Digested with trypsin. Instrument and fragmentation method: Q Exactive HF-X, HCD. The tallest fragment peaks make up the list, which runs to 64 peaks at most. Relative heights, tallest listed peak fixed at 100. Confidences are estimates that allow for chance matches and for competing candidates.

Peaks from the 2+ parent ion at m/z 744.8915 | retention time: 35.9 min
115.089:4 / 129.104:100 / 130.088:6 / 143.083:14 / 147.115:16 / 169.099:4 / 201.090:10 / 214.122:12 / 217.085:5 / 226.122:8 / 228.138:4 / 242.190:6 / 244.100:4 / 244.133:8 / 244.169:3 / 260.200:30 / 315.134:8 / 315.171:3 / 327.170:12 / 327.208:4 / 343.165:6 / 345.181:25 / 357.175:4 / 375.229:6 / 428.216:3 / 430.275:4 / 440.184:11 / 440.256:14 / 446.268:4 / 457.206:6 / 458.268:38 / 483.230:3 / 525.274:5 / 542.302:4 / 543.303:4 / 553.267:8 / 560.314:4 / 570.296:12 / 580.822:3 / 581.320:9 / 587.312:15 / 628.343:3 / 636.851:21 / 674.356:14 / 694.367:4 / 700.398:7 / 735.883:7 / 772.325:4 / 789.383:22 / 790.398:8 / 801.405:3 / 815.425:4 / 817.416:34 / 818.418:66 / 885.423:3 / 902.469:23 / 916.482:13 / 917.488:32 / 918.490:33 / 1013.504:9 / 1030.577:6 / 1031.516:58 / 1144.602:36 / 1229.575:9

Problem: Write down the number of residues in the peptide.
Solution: Length: 13 residues.

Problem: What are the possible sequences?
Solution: {"TDKIEIDNNADLK": "firm"}

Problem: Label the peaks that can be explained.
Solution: 129.104 y1-H2O+ | 130.088 y1-NH3+ | 147.115 y1+ | 217.085 b2+ | 242.190 y2-H2O+ | 244.133 internal-DK | 260.200 y2+ | 327.170 b3-H2O+ | 343.165 internal-IDN | 345.181 b3+ | 375.229 y3+ | 440.256 b4-H2O+ | 446.268 y4+ | 458.268 b4+ | 542.302 y5-H2O+ | 560.314 y5+ | 587.312 b5+ | 628.343 y11-NH3++ | 636.851 y11++ | 674.356 y6+ | 694.367 y12++ | 700.398 b6+ | 735.883 precursor-H2O++ | 789.383 y7+ | 815.425 b7+ | 902.469 y8+ | 1013.504 y9-H2O+ | 1031.516 y9+ | 1144.602 y10+ | 1229.575 b11+

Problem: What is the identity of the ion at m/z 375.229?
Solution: Identity of m/z 375.229: y3+ - the last 3 residues (DLK), charge 1+.